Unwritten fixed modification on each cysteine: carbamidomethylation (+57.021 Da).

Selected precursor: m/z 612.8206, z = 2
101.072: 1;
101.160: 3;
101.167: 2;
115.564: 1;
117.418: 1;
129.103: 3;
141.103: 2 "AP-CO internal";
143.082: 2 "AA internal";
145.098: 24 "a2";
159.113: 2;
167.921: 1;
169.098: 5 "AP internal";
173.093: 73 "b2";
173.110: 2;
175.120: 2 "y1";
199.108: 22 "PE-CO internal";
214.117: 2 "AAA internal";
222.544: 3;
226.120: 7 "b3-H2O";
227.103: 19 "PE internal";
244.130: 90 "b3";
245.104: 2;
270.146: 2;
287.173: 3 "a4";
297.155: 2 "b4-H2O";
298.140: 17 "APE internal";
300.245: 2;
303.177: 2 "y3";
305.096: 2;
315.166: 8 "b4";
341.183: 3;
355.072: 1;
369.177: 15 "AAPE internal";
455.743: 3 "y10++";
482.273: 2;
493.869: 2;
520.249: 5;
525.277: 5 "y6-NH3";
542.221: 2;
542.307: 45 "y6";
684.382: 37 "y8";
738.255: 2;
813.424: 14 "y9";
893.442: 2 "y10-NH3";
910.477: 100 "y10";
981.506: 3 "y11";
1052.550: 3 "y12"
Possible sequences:
1. TAAAPEAAPAAGAR | very strong
Theoretical neutral mass: 1223.6258 Da
Precursor mass error: +0.7 ppm
Share of listed intensity explained: 92%
Backbone bonds with an ion: 8 of 13
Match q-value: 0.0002
Source protein: UV excision repair protein RAD23 (SMACR_02013, A0A8S8ZUM0)
Neutral mass: 1223.627 Da
Order not fixed by the main ion series: T1-A2, P9-A11, G12-A13

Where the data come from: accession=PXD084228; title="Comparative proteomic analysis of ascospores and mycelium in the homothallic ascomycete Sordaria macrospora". Sample species: Sordaria macrospora. Mycelium (liquid SWG, 4 days) or ascospores (solid SWG, 9-12 days) ground in liquid nitrogen, lysed; 12% SDS-PAGE lanes cut into 6 slices, in-gel digestion, C18 STAGE tips; nanoLC C18 on Q Exactive HF, data-dependent top-10 HCD. Experimental condition: genotype: wild type; medium: SWG medium. Proteins were subjected to digestion with trypsin. Spectra were acquired by HCD fragmentation; the instrument was Q Exactive HF.